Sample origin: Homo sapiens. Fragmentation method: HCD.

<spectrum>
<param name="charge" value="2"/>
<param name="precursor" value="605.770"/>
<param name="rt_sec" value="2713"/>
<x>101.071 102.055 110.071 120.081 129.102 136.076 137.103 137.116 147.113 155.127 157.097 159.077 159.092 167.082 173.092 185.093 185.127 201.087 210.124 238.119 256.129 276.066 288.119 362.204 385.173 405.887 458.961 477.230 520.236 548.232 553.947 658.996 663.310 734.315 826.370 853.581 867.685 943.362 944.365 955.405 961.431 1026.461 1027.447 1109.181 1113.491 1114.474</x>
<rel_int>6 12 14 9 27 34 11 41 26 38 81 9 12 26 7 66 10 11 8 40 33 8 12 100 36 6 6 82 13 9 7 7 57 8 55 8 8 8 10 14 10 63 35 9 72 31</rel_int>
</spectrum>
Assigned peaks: 147.113 -> y1, 362.204 -> y3, 477.230 -> y4, 663.310 -> y5, 826.370 -> y6, 955.405 -> y7, 1026.461 -> y8, 1113.491 -> y9, 185.093 -> b2, 256.129 -> b3, 385.173 -> b4, 548.232 -> b5, 734.315 -> b6, 129.102 -> y1-H2O, 167.082 -> b2-H2O, 238.119 -> b3-H2O, 157.097 -> a2, 520.236 -> a5, 159.077 -> int. SA, 173.092 -> int. AE-CO, 201.087 -> int. AE, 288.119 -> int. SAE, 101.071 -> imm(Q), 102.055 -> imm(E), 136.076 -> imm(Y), 159.092 -> imm(W)
Shortlist:
  PSAEYWN(deam)SQK 0.95
Mods: deamidation on N7 | Cleavages seen: 8 of 9 | Neutral mass: 1209.525 Da | Order taken from the database: S8-Q9